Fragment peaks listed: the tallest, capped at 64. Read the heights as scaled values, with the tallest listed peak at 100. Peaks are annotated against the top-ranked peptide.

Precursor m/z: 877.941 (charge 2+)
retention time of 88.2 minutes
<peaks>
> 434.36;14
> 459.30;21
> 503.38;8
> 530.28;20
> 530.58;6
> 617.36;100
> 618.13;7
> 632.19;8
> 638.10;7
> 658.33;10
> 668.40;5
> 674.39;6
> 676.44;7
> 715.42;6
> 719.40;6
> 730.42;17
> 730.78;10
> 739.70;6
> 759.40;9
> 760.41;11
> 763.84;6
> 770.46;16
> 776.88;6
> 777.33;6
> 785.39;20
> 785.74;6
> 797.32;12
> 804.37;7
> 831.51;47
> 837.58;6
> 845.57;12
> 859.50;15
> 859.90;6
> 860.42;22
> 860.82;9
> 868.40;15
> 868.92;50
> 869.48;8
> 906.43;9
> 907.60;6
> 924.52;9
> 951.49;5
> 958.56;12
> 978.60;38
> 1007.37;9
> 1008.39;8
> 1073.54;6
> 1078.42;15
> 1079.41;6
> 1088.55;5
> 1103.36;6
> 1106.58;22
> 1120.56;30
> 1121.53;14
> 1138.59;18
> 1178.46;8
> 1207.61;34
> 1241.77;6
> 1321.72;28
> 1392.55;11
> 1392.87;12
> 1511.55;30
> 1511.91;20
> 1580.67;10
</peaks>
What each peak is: 459.30 y4, 617.36 y6 +SA, 730.42 y7 +I, 831.51 y8 +T, 978.60 y9 +F, 1106.58 y10 +Q, 1207.61 y11 +T, 1321.72 y12 +N, 1392.87 y13 +A, 770.46 y14^2 +F, 434.36 b4, 777.33 b7 +NTQ, 924.52 b8 +F, 1138.59 b10 +TI, 1580.67 b15, 1088.55 y10-H2O, 632.19 b6-NH3, 759.40 b7-H2O, 760.41 b7-NH3, 906.43 b8-H2O, 1120.56 b10-H2O, 530.28 b5-H2O or y5, 868.92 prec-H2O^2, 907.60 b8-H2O M+1
Top candidate: NTFANTQFTISANGLR
P(correct): 99%
Other possibilities: none
Formula: C76H119N23O25; Intensity explained: 58%; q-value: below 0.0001; Measured neutral mass: 1753.867 Da

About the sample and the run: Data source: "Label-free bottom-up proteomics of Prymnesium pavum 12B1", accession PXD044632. The origin of the sample is Prymnesium parvum. The sample: strain: 12B1; material: lyophilized cell pellet; extract: tryptic peptides (urea/SDS lysate). Proteolysis was carried out with trypsin. Spectra were acquired by CID fragmentation; the instrument was Orbitrap Fusion. MS2 resolution: low (0.5 m/z tolerance).